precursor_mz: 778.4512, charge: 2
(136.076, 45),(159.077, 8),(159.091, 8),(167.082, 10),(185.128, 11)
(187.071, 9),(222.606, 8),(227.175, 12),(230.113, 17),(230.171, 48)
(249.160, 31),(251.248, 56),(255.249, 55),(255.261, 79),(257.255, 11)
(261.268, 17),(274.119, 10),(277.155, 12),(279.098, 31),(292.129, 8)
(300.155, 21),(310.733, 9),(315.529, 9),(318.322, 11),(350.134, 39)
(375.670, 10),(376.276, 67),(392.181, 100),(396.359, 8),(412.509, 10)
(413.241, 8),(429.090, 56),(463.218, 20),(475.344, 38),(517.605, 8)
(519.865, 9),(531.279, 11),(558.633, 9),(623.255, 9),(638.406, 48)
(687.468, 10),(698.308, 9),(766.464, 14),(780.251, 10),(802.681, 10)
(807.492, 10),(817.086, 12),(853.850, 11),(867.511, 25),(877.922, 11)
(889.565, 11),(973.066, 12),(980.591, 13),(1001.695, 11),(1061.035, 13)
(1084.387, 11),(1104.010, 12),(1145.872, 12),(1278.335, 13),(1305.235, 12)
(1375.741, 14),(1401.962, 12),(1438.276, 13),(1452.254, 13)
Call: LYDAILTQYVK[TMT6plex]
Assignment confidence: very high, 99%
Mods: a TMT 6/10/11-plex tag on K11
Formula: C71[13C]4H119N14[15N]O20
Calculated mass: 1554.8860 Da
Matched intensity: 41%
Bond coverage: 9 of 10
Measured neutral mass: 1554.888 Da
Residues the ladder does not order: L1-Y2
Fragment assignments:
- Imm-Y, 136.076
- whole tag, 230.171
- a2, 249.160
- b2, 277.155
- int(DAI), 300.155
- int(YDA), 350.134
- y1, 376.276
- b3, 392.181
- int(DAIL), 413.241
- b4, 463.218
- y2, 475.344
- y3, 638.406
- y4, 766.464
- y5, 867.511
- y6, 980.591

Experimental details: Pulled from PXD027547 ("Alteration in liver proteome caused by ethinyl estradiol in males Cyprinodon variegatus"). Sample from Cyprinodon variegatus. Conditions of this sample: run type: fraction series; material: liver; sex: male; TMT mix: 5 ethinyl estradiol 100 ng/L pools and 5 solvent control (DMSO) pools; time: 7 days exposure. The protease here was trypsin. The data come from LTQ Orbitrap Elite.